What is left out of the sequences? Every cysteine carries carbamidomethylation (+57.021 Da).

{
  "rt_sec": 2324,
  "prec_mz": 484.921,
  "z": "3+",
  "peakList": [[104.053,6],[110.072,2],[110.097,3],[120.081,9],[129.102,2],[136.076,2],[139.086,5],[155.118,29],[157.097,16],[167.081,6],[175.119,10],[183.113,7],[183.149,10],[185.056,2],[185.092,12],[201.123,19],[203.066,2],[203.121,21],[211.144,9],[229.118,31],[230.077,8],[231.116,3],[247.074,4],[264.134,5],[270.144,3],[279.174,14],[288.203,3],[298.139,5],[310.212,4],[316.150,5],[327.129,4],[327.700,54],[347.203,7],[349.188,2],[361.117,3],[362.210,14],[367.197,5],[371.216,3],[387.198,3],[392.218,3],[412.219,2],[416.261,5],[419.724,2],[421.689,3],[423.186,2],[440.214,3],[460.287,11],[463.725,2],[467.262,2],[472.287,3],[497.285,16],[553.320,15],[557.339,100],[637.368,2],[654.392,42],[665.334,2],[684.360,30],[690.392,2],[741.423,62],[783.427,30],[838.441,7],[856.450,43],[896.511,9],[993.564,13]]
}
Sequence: VMDNPLVMHQLR (prob. 0.99)
Modified residues: none | Formula: C62H105N19O17S2 | Matched intensity: 24% | Bonds covered: 9 of 11 | Specificity: one end was not made by the enzyme | Stretches of unproven order: V1-M2, D3-N4
Fragment assignments:
104.053 immonium M
110.072 immonium H
175.119 y1
203.121 a2
231.116 b2
288.203 y2
310.212 int. PLV
327.129 int. DNP
361.117 int. MDN
392.218 y6(2+)
416.261 y3
440.214 int. DNPL
497.285 y8(2+)
553.320 y4
684.360 y5
783.427 y6
896.511 y7
993.564 y8

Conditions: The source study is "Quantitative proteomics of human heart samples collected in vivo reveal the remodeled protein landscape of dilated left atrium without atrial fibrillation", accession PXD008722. Sample species: Homo sapiens. Conditions of this sample: material: right atrium biopsy; clinical group: mitral valve regurgitation; fraction: 4. The digest was prepared with trypsin. The instrument in this experiment was Q Exactive; ions were fragmented by HCD.